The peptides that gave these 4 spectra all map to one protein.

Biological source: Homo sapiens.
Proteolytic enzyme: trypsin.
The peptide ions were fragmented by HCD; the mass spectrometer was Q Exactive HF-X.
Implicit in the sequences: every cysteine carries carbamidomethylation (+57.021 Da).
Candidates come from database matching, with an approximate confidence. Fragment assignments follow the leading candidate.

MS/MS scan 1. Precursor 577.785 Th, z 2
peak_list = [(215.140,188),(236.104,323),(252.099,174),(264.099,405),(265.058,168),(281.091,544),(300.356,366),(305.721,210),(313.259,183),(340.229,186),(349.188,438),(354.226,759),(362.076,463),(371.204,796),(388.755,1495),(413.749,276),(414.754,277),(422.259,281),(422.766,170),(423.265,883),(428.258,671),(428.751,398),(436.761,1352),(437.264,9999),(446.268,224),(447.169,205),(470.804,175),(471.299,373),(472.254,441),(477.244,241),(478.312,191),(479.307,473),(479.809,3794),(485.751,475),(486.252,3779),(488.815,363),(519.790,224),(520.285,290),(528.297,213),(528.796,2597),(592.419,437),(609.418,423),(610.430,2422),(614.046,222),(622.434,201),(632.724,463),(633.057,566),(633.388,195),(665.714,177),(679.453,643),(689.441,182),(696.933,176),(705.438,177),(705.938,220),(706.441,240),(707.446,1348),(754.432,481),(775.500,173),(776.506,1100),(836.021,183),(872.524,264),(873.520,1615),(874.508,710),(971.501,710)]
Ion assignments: 313.259 (y2 +R(+6.02)K(+4.03)); 610.430 (y5 +PSL); 305.721 (y5^2); 281.091 (b2 +LS(+79.97)); 592.419 (y5-18); 679.453 (y6-98); 340.229 (y6-98^2); 776.506 (y7-98); 388.755 (y7-98^2); 472.254 (y8-98^2); 447.169 (b4-98); 528.796 (p-98^2)
Sequences that fit: {"LS(+79.97)PS(+79.97)PSLR(+6.02)K(+4.03)": "99%"}

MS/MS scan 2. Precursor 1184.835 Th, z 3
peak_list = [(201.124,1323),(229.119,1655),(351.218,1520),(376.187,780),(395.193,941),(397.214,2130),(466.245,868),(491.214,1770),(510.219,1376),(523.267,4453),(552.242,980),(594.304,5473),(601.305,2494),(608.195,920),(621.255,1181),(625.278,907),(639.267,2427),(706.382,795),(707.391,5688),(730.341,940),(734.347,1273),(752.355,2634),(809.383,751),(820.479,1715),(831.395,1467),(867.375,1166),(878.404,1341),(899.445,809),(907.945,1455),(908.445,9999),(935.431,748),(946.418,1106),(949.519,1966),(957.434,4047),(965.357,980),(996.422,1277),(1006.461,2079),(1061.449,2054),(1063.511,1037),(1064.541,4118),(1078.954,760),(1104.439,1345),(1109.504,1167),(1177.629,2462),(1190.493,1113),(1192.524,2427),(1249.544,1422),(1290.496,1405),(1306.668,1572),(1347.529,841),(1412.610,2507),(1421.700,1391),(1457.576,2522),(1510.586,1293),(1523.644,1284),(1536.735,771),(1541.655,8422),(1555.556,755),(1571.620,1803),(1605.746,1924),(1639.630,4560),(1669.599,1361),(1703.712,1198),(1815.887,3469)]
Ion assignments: 351.218 (y3 +AEK(+4.03)); 466.245 (y4 +D); 523.267 (y5 +G); 594.304 (y6 +A); 707.391 (y7 +L); 820.479 (y8 +I); 949.519 (y9 +E); 1064.541 (y10 +D); 1177.629 (y11 +L); 1306.668 (y12 +E); 1421.700 (y13 +D); 1536.735 (y14 +D); 1703.712 (y15 +S(+79.97)); 957.434 (y17^2 +PI); 229.119 (b2 +LD); 552.242 (b5 +DAH); 639.267 (b6 +S); 752.355 (b7 +L); 809.383 (b8 +G); 1104.439 (b11 +S(+79.97)GA); 1290.496 (b13 +GE); 1347.529 (b14 +G); 1510.586 (b15 +Y); 1639.630 (b16 +E); 1605.746 (y15-98); 1815.887 (y17-98); 908.445 (y17-98^2); 734.347 (b7-18); 878.404 (b9-98); 935.431 (b10-98); 1006.461 (b11-98); 1192.524 (b13-98); 1249.544 (b14-98); 625.278 (b14-98^2); 1412.610 (b15-98); 1541.655 (b16-98); 201.124 (a2); 608.195 (int. PIS(+79.97)DD)
Sequences that fit: {"LDDAHSLGS(+79.97)GAGEGYEPIS(+79.97)DDELDEILAGDAEK(+4.03)": "99%"}

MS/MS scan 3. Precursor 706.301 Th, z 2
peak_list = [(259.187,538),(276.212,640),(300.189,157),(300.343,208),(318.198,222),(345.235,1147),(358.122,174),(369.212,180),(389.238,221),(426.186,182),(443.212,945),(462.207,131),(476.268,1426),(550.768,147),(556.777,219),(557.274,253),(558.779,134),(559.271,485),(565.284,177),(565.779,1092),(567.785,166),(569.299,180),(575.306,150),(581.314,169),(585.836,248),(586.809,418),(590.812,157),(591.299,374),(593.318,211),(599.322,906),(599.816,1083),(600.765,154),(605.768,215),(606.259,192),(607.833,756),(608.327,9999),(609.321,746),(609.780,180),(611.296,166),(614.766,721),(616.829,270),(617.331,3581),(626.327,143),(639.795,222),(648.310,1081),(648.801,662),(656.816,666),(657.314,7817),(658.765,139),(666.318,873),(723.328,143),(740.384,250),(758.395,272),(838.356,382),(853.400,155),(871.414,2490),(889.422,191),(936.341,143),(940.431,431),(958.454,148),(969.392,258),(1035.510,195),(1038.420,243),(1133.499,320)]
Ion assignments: 318.198 (y2 +HR(+6.02)); 389.238 (y3 +A); 476.268 (y4 +S); 591.299 (y5 +D); 969.392 (y8 +PS(+79.97)N); 276.212 (b2 +LR(+6.02)); 443.212 (b3 +S(+79.97)); 936.341 (b7); 300.189 (y2-18); 871.414 (y8-98); 1038.420 (y9-98); 600.765 (y10-98^2); 259.187 (b2-17); 345.235 (b3-98); 426.186 (b3-17); 723.328 (b6-98); 838.356 (b7-98); 1133.499 (b10-98); 657.314 (p-98^2)
Sequences that fit: {"LR(+6.02)S(+79.97)PS(+79.97)NDSAHR(+6.02)": "99%"}

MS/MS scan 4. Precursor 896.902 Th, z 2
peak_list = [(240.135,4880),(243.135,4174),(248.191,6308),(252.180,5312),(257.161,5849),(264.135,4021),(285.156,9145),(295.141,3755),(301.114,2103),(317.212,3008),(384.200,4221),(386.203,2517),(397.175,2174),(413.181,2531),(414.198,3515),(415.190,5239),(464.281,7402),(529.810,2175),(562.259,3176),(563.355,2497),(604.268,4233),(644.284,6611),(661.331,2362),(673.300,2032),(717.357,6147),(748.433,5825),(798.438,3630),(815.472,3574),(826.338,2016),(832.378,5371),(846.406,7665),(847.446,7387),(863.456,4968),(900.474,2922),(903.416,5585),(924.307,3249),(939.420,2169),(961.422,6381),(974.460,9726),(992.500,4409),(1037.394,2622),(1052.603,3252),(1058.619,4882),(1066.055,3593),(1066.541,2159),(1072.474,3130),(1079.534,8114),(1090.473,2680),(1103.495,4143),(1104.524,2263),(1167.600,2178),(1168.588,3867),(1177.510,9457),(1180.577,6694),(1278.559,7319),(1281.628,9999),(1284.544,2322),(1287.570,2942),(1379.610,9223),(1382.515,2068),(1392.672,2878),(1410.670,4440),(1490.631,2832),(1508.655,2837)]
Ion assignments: 248.191 (y2 +PK(+4.03)); 415.190 (y3 +S(+79.97)); 562.259 (y4 +F); 661.331 (y5 +V); 846.406 (y7 +GQ); 961.422 (y8 +D); 1090.473 (y9 +E); 1177.510 (y10 +S); 1278.559 (y11 +T); 1379.610 (y12 +T); 1508.655 (y13 +E); 285.156 (b3 +GNI); 414.198 (b4 +E); 832.378 (b8); 317.212 (y3-98); 464.281 (y4-98); 563.355 (y5-98); 748.433 (y7-98); 863.456 (y8-98); 992.500 (y9-98); 1072.474 (y9-18); 1079.534 (y10-98); 1180.577 (y11-98); 1281.628 (y12-98); 1410.670 (y13-98); 1490.631 (y13-18); 397.175 (b4-17); 257.161 (a3); 386.203 (a4); 243.135 (int. IE); 301.114 (int. DGQ)
Sequences that fit: {"GNIETTSEDGQVFS(+79.97)PK(+4.03)": "99%"}

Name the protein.
Zinc finger CCCH domain-containing protein 13 (ZC3H13, Q5T200).